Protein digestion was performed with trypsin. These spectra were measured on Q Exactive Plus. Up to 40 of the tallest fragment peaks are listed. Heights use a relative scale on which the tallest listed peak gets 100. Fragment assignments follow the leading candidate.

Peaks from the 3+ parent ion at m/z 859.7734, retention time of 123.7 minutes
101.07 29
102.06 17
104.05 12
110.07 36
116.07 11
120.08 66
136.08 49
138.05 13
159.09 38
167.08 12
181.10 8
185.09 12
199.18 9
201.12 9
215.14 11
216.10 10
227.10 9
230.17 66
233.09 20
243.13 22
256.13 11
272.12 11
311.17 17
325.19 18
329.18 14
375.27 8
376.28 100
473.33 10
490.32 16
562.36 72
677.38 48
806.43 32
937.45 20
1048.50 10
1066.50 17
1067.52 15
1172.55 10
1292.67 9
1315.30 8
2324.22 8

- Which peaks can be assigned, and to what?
  - y1, 376.28
- y2, 562.36
- y3, 677.38
- y4, 806.43
- y5, 937.45
- y6, 1066.50
- y8, 1292.67
- b2, 201.12
- b3, 329.18
- b11, 1172.55
- y6-H2O, 1048.50
- b3-H2O, 311.17
- internal LT, 215.14
- internal SQ, 216.10
- internal EL, 243.13
- internal GPT, 256.13
- imm(Q), 101.07
- imm(E), 102.06
- imm(M), 104.05
- imm(W), 159.09
- tag ion, 230.17

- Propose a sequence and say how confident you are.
  ISQLTNMGPTELLIEMEDWK[TMT6plex]
Chance of being right: 99%

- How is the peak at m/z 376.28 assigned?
  It is y1 at m/z 376.28: the last residue (K), charge 1+.

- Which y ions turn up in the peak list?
  y1, y2, y3, y4, y5, y6 and y8.

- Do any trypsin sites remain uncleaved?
  Count: 0.

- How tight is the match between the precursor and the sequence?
  With a calculated m/z of 859.7762, the error comes to -3.3 ppm.